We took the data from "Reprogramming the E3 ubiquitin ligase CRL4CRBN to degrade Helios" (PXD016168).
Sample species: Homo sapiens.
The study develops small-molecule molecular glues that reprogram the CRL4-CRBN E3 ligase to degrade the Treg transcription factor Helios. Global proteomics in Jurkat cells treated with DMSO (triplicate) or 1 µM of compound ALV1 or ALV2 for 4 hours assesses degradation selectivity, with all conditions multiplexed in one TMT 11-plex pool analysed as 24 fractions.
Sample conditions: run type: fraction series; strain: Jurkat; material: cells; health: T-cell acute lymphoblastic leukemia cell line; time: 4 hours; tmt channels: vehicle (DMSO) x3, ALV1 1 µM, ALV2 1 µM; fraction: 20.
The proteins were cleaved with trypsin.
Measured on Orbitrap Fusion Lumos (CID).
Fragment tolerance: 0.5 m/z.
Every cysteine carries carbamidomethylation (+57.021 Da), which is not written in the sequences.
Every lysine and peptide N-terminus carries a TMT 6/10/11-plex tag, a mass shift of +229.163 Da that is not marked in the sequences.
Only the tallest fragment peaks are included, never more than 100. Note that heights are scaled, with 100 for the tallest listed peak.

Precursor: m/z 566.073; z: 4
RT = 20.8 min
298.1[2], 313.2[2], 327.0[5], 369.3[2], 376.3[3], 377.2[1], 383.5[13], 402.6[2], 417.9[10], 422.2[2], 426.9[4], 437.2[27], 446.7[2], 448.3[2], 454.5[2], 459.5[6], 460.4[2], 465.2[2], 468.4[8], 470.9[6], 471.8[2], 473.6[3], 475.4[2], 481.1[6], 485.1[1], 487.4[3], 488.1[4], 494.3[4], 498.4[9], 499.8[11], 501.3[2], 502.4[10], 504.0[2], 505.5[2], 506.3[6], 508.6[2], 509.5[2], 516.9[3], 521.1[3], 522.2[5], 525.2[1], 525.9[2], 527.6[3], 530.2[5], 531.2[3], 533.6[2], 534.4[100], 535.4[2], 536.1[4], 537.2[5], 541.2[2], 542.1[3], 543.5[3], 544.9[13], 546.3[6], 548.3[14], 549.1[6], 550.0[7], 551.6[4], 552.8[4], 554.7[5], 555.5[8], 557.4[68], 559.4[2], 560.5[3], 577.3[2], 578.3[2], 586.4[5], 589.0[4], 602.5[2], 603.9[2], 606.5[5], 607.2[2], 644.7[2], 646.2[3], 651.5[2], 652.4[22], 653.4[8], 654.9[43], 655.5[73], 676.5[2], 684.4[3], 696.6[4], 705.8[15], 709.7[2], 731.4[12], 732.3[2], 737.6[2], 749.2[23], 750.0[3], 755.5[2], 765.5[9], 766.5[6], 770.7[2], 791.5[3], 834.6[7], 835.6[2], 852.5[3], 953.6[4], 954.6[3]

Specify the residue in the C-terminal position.
Residue: arginine (R).

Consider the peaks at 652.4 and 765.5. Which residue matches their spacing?
The interval measures 113.1 and matches leucine or isoleucine (L/I), residue mass 113.1.

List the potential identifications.
PGGGPGLSTPGGHPKPPHR
Confidence in the match: 0.99
Alternatives: nothing close

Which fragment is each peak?
506.3 y4 | 654.9 y10^2 | 437.2 y10^3 | 705.8 y11^2 | 749.2 y12^2 | 499.8 y12^3 | 498.4 b4 | 652.4 b6 | 765.5 b7 | 383.5 b7^2 | 852.5 b8 | 953.6 b9 | 653.4 b6 M+1 | 954.6 b9 M+1

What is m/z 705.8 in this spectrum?
At m/z 705.8: y11^2, corresponding to the last 11 residues (TPGGHPKPPHR), charge 2+.

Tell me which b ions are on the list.
b4, b6, b7, b8 and b9.

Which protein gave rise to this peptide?
Splicing factor, proline- and glutamine-rich (SFPQ, P23246), residues 218 to 236.

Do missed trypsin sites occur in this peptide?
Missed sites: 0.